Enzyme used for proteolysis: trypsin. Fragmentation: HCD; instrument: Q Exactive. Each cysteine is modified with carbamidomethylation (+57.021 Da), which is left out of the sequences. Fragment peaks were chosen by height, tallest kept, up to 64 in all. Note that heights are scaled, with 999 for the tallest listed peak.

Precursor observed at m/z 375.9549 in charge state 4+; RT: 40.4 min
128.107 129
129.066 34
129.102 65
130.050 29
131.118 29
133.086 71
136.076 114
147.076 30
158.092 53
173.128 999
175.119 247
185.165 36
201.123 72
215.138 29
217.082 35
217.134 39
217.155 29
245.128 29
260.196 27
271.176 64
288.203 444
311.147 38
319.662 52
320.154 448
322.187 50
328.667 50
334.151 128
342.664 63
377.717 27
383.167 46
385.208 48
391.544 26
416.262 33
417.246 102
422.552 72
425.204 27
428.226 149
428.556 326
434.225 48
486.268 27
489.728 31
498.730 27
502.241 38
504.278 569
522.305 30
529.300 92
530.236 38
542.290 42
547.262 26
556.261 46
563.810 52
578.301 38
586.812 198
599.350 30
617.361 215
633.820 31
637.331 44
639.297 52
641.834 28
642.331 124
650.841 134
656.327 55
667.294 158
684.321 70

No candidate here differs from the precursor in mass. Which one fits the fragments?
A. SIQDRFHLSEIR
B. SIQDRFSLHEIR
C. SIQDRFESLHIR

SIQDRFHLSEIR, labeled A. b and y ions matched in the spectrum: 12 for A, 10 for B and 9 for C.

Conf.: firm, 99%
Fragment assignments:
mz,ion
175.119,y1 +R
288.203,y2 +I
417.246,y3 +E
504.278,y4 +S
617.361,y5 +L
377.717,y6++ +H
529.300,y8++ +RF
586.812,y9++ +D
391.544,y9+++
650.841,y10++ +Q
434.225,y10+++
201.123,b2 +SI
158.092,y1-NH3
271.176,y2-NH3
486.268,y4-H2O
599.350,y5-H2O
578.301,y9-NH3++
641.834,y10-H2O++
642.331,y10-NH3++
173.128,a2
217.082,SE internal
547.262,QDRF internal
556.261,DRFH internal